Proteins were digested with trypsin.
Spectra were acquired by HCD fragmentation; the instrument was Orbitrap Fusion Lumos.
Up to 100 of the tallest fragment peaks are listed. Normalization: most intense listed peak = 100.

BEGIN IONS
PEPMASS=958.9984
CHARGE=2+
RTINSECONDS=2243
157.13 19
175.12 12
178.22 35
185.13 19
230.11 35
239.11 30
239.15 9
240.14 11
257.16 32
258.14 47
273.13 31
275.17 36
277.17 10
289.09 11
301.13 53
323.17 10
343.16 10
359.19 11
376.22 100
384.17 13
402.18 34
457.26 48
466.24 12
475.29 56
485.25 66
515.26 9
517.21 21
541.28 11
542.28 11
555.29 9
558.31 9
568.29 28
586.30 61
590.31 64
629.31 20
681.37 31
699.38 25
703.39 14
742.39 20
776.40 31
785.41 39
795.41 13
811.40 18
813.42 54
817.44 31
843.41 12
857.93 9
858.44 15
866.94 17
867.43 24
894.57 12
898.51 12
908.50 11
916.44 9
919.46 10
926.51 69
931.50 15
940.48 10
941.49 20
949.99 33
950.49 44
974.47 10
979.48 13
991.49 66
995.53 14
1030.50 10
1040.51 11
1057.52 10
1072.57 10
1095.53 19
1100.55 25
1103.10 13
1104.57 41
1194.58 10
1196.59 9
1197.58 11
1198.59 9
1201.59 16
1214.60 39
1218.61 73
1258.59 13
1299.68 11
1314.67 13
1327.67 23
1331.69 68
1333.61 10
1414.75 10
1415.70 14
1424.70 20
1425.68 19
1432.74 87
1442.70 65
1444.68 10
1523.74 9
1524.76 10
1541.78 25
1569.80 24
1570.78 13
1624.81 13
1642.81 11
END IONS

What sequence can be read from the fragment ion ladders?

Taking the precursor at m/z 958.9984 with its charge of 2+, we get a neutral mass of 1915.982 Da.

y series | from C-terminus | start H2O + H+ (19.018):
y2 275.17: +256.15 = a gap that fits K + Q (order open)
y3 376.22: +101.05 = T
y4 475.29: +99.07 = V
y5 590.31: +115.02 = D
y6 703.39: +113.08 = L/I
y7 817.44: +114.05 = N
y ion 991.49: +174.05 = a gap consistent with S + S
y ion 1104.57: +113.08 = L/I
y ion 1218.61: +114.04 = N
y ion 1331.69: +113.08 = L/I
y ion 1432.74: +101.05 = T
y ion 1569.80: +137.06 = H
Step from the final y ion to the whole peptide (MH+): 347.19 = an unread stretch

Beginning at a proton (1.007), read the b ions from the N-terminus:
b2 185.13: +184.12 = a gap that fits A + L/I (order open)
b4 485.25: +300.12 = a gap that fits H + Y, or N + W (order open)
b5 586.30: +101.05 = T
b6 699.38: +113.08 = L/I
b7 813.42: +114.04 = N
b8 926.51: +113.09 = L/I
b ion 1100.55: +174.04 = an unread stretch
b ion 1214.60: +114.05 = N
b ion 1327.67: +113.07 = L/I
b ion 1442.70: +115.03 = D
b ion 1541.78: +99.08 = V
b ion 1642.81: +101.03 = T
How far from the last b ion to MH+ minus water? 256.17 = a gap that fits K + Q (order open)

Given the precursor mass, the b ion at 185.13 and the y ion at 1569.80 break bonds that are 163.07 apart: Y

Partial sequence: [184.12]YHTLNL[174.04]NLDVT[256.15]. I and L are not distinguished.

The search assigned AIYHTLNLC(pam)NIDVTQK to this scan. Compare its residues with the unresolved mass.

184.12 Da is AI, whose residues add up to 184.121.
174.04 Da is C(pam), whose residues add up to 174.046.
256.15 Da is QK, whose residues add up to 256.154.
Whole peptide: calculated 1915.983 Da, measured 1915.982.

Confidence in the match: highly likely, 90%
Assignments: 275.17 y(2)+; 376.22 y(3)+; 475.29 y(4)+; 590.31 y(5)+; 703.39 y(6)+; 817.44 y(7)+; 991.49 y(8)+; 1104.57 y(9)+; 1218.61 y(10)+; 1331.69 y(11)+; 1432.74 y(12)+; 1569.80 y(13)+; 785.41 y(13)++; 866.94 y(14)++; 185.13 b(2)+; 485.25 b(4)+; 586.30 b(5)+; 699.38 b(6)+; 813.42 b(7)+; 926.51 b(8)+; 1100.55 b(9)+; 1214.60 b(10)+; 1327.67 b(11)+; 1442.70 b(12)+; 1541.78 b(13)+; 1642.81 b(14)+; 257.16 y(2)-H2O+; 258.14 y(2)-NH3+; 359.19 y(3)-NH3+; 974.47 y(8)-NH3+; 1201.59 y(10)-NH3+; 1314.67 y(11)-NH3+; 1414.75 y(12)-H2O+; 1415.70 y(12)-NH3+; 776.40 y(13)-H2O++; 857.93 y(14)-H2O++; 858.44 y(14)-NH3++; 568.29 b(5)-H2O+; 681.37 b(6)-H2O+; 795.41 b(7)-H2O+; 908.50 b(8)-H2O+; 1196.59 b(10)-H2O+; 1197.58 b(10)-NH3+; 1424.70 b(12)-H2O+; 1425.68 b(12)-NH3+; 1523.74 b(13)-H2O+; 1524.76 b(13)-NH3+; 1624.81 b(14)-H2O+; 157.13 a(2)+; 457.26 a(4)+; 898.51 a(8)+; 949.99 parent-H2O++; 950.49 parent-NH3++; 230.11 internal-TQ; 239.11 internal-HT; 273.13 internal-YH-CO; 289.09 internal-C(pam)N; 301.13 internal-YH; 343.16 internal-NID; 402.18 internal-YHT; 466.24 internal-HTLN; 515.26 internal-LNLC(pam); 517.21 internal-C(pam)NID; 867.43 y(14)++ iso1